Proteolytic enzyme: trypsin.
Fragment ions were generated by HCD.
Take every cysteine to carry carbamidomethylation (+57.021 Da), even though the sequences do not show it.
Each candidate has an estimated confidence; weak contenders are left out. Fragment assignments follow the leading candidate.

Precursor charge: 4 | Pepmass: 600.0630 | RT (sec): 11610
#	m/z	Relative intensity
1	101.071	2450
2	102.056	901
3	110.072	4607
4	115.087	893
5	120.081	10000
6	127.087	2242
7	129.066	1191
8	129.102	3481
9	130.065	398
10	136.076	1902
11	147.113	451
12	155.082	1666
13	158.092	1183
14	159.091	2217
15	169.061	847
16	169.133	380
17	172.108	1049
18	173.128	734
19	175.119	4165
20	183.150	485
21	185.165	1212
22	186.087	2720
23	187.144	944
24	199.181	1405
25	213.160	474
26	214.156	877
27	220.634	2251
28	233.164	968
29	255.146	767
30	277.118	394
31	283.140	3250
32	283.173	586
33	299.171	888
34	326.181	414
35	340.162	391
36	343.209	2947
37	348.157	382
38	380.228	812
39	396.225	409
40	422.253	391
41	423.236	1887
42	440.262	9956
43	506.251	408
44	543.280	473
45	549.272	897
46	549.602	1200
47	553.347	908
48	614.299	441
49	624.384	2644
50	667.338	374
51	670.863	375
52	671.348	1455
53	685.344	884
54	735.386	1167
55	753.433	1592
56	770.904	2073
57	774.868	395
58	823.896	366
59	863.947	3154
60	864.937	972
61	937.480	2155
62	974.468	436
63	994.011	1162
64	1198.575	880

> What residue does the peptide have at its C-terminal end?
It is arginine (R).

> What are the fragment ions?
120.081 [imm F]; 440.262 [y4]; 110.072 [imm H]; 175.119 [y1]; 283.140 [b4]; 863.947 [y14(2+)]; 343.209 [y3]; 186.087 [internal-GQ]; 624.384 [y6]; 101.071 [a2]; 220.634 [y4(2+)]; 127.087 [internal-GP-CO]; 159.091 [imm W]; 937.480 [y15(2+)]; 770.904 [y13(2+)]; 423.236 [y4-NH3]; 155.082 [internal-GP]; 753.433 [y7]; 671.348 [b7]; 129.066 [b2]; 158.092 [y1-NH3]; 735.386 [y12(2+)]; 994.011 [y16(2+)]; 172.108 [y3(2+)]; 553.347 [y5]; 102.056 [imm E]; 299.171 [internal-GQL]; 255.146 [a4]; 326.181 [y3-NH3]; 396.225 [internal-PGQL]; 277.118 [internal-FE]; 340.162 [internal-GPGQ]; 422.253 [y4-H2O]; 348.157 [internal-FEA]; 670.863 [y11(2+)]

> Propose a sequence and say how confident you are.
* AGPGQLFWAERFHFEALPPAR (prob. 99%)

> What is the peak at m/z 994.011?
m/z: 994.011 | Ion: y16(2+) | Description: the last 16 residues (LFWAERFHFEALPPAR), charge 2+